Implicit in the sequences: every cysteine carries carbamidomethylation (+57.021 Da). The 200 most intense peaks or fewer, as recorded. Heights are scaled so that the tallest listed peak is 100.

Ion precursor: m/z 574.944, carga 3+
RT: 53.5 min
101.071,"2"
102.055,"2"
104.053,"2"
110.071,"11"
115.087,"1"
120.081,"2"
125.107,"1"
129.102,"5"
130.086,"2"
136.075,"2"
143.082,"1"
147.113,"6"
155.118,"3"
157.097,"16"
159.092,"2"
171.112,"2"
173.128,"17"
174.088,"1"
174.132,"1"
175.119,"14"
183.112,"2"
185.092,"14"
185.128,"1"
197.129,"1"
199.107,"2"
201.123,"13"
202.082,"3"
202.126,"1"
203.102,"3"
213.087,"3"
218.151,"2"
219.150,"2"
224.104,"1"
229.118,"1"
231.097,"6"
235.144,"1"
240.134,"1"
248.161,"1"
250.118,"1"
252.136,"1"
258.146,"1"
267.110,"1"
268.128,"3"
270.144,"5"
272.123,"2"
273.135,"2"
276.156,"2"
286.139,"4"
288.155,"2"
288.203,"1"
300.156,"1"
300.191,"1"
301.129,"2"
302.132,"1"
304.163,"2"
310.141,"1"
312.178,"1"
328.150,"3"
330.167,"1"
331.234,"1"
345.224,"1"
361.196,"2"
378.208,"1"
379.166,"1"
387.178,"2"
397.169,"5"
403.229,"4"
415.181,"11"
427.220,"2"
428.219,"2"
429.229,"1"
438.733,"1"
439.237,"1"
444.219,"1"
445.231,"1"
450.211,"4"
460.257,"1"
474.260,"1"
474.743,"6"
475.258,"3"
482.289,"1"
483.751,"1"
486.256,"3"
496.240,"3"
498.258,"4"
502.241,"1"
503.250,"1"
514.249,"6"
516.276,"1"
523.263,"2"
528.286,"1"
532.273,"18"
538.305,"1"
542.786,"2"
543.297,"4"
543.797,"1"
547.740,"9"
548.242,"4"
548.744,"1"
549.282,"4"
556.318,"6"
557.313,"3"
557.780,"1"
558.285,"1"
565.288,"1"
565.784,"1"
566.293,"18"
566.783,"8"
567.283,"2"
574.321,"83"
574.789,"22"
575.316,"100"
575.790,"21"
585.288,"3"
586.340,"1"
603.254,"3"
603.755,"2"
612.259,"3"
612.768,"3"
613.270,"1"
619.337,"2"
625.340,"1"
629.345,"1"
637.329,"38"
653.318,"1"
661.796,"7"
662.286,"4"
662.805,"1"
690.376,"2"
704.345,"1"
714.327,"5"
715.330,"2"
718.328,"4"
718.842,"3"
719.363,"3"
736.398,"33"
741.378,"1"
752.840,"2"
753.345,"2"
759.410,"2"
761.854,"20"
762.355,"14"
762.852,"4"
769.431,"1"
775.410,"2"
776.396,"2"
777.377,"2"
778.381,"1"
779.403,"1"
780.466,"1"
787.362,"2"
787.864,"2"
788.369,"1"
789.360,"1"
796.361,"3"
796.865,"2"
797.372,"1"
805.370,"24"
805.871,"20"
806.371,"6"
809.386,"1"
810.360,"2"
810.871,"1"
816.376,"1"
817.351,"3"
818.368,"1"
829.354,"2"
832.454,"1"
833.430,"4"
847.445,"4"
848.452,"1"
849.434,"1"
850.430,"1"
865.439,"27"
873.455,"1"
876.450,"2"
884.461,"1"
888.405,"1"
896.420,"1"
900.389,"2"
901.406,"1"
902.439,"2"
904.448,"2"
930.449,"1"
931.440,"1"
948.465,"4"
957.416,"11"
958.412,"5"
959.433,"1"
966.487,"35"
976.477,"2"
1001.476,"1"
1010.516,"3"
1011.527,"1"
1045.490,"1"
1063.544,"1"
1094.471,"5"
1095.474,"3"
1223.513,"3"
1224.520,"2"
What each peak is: 175.119 [y1 +R], 312.178 [y2 +H], 498.258 [y3 +W], 714.327 [y5 +SE], 829.354 [y6 +D], 415.181 [y6^2+], 900.389 [y7 +A], 957.416 [y8 +G], 1094.471 [y9 +H], 547.740 [y9^2+], 1223.513 [y10 +E], 612.259 [y10^2+], 661.796 [y11^2+ +V], 718.328 [y12^2+ +L], 761.854 [y13^2+ +S], 805.370 [y14^2+ +S], 201.123 [b2 +LS], 288.155 [b3 +S], 629.345 [b6 +LVE], 603.254 [y10-H2O^2+], 752.840 [y13-H2O^2+], 753.345 [y13-NH3^2+], 796.361 [y14-H2O^2+], 183.112 [b2-H2O], 270.144 [b3-H2O], 876.450 [b9-H2O], 438.733 [b9-H2O^2+], 496.240 [b10-H2O^2+], 173.128 [a2], 300.191 [int(SLV)], 102.055 [Imm-E], 110.071 [Imm-H], 159.092 [Imm-W], 174.132 [a2 isotope], 202.126 [b2 isotope], 439.237 [b9-H2O^2+ isotope], 548.242 [y9^2+ isotope], 548.744 [y9^2+ 2nd isotope], 603.755 [y10-H2O^2+ isotope], 715.330 [y5 isotope], 762.355 [y13^2+ isotope], 762.852 [y13^2+ 2nd isotope], 796.865 [y14-H2O^2+ isotope], 797.372 [y14-H2O^2+ 2nd isotope], 805.871 [y14^2+ isotope], 806.371 [y14^2+ 2nd isotope], 958.412 [y8 isotope], 1095.474 [y9 isotope], 1224.520 [y10 isotope]
Matches:
  LSSLVEHGADSEWHR (secure, 98%)
Theoretical neutral mass: 1721.8121 Da
Share of listed intensity explained: 28%
Measured neutral mass: 1721.810 Da
Order not fixed by the main ion series: S11-E12
Probably co-isolated: SPTEVAYVER (2+, m/z 575.79): 185.092 [b2], 286.139 [b3], 304.163 [y2], 403.229 [y3], 514.249 [b5], 566.293 [y4], 585.288 [b6], 637.329 [y5], 736.398 [y6], 865.439 [y7], 966.487 [y8], 1063.544 [y9]

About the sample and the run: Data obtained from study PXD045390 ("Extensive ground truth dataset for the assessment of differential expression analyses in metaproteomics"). The peptides come from proteins digested with trypsin. Mass spectrometer Orbitrap Exploris 480, fragmentation HCD.